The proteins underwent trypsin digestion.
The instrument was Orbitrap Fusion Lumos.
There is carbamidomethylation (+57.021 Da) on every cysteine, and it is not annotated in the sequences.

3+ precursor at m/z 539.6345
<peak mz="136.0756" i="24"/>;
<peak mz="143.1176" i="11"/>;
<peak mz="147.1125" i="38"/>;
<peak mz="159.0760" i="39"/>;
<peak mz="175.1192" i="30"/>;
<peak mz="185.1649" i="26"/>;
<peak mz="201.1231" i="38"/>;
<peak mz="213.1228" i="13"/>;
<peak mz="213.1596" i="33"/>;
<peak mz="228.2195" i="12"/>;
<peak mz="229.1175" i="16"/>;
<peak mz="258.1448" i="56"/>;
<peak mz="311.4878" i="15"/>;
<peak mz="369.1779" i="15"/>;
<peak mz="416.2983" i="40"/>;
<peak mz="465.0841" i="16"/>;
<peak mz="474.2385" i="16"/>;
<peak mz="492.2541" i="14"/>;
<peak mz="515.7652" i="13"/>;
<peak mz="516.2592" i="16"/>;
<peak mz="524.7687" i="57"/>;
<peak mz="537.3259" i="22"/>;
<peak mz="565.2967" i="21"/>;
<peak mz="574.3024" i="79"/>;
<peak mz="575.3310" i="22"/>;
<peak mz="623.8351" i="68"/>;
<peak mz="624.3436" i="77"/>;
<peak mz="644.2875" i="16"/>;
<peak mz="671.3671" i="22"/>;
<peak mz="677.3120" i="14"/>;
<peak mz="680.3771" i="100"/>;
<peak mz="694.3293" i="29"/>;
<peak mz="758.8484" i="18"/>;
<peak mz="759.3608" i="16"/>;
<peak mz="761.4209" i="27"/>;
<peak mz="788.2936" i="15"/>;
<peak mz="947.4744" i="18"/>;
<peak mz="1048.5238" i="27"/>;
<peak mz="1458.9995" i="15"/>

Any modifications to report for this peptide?
No.

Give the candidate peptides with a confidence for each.
TGVLVVTGEHSPHRK
Confidence: firm, 99%

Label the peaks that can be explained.
m/z 147.1125: y1
m/z 159.0760: b2
m/z 185.1649: internal VL-CO
m/z 201.1231: internal VT
m/z 213.1596: internal VL
m/z 258.1448: b3
m/z 474.2385: y8(2+)
m/z 515.7652: y9-H2O(2+)
m/z 516.2592: y9-NH3(2+)
m/z 524.7687: y9(2+)
m/z 537.3259: y4
m/z 565.2967: y10-H2O(2+)
m/z 574.3024: y10(2+)
m/z 623.8351: y11(2+)
m/z 671.3671: y12-H2O(2+)
m/z 680.3771: y12(2+)
m/z 761.4209: y6
m/z 947.4744: y8
m/z 1048.5238: y9

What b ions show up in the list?
b2 and b3.

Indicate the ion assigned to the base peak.
The signal at m/z 680.3771 corresponds to y12(2+), namely the last 12 residues (LVVTGEHSPHRK), charge 2+.

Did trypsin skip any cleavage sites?
Missed after R14; count 1.